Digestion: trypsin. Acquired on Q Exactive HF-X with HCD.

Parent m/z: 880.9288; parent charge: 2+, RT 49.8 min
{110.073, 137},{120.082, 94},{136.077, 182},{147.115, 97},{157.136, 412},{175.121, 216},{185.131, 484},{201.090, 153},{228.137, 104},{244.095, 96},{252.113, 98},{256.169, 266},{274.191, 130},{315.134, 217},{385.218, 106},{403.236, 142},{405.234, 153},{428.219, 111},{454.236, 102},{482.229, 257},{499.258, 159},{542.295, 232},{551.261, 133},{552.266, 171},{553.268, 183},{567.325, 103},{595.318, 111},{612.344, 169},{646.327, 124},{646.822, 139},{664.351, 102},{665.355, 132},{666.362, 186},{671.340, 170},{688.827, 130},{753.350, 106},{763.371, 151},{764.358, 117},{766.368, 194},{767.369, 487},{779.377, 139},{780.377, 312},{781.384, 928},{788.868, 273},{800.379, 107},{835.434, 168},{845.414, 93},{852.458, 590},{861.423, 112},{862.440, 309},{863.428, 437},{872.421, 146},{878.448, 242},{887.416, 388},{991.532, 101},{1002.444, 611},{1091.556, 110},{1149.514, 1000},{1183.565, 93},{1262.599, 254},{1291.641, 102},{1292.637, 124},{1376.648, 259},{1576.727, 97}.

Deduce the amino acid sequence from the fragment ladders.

Neutral mass 1759.843 Da (precursor m/z 880.9288, 2+).

y-ion series, C-terminus onward, starting at 19.018 (water plus a proton):
y1 175.121: +156.103 = R
y2 274.191: +99.070 = V
y3 405.234: +131.043 = M
y4 542.295: +137.061 = H
y5 671.340: +129.045 = E
y6 800.379: +129.039 = E
y7 887.416: +87.037 = S
y8 1002.444: +115.028 = D
y9 1149.514: +147.070 = F
y10 1262.599: +113.085 = L/I
y11 1376.648: +114.049 = N
y13 1576.727: +200.079 = a mass that would fit A + E
Gap from the last y ion to MH+: 184.12 = a mass that would fit A + L/I

b series | from N-terminus | start H+ (1.007):
b2 185.131: +184.124 = a mass that would fit A + L/I
b3 256.169: +71.038 = A
b4 385.218: +129.049 = E
b5 499.258: +114.040 = N
b6 612.344: +113.086 = L/I

Sequence with mass gaps: <184.124>AENLFDSEEHMVR. L stands for leucine or isoleucine, which have the same mass.

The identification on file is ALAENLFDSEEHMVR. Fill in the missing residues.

The gap of 184.124 is AL, calculated 184.121.
Calculated mass 1759.820 Da; observed 1759.843 Da.

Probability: 99%
Identified fragments:
  1149.514 y9+
  1002.444 y8+
  185.131 b2+
  157.136 a2+
  887.416 y7+
  788.868 y13++
  256.169 b3+
  1376.648 y11+
  482.229 b5-NH3+
  1262.599 y10+
  542.295 y4+
  315.134 internal-AEN
  175.121 y1+
  671.340 y5+
  612.344 b6+
  499.258 b5+
  201.090 internal-AE
  405.234 y3+
  872.421 prec-NH3++
  110.073 immonium H
  688.827 y11++
  274.191 y2+
  595.318 b6-NH3+
  428.219 internal-LAEN
  800.379 y6+
  385.218 b4+
  753.350 y12++
  228.137 internal-NL
  1576.727 y13+
  244.095 internal-EN
  120.082 immonium F
  845.414 y14++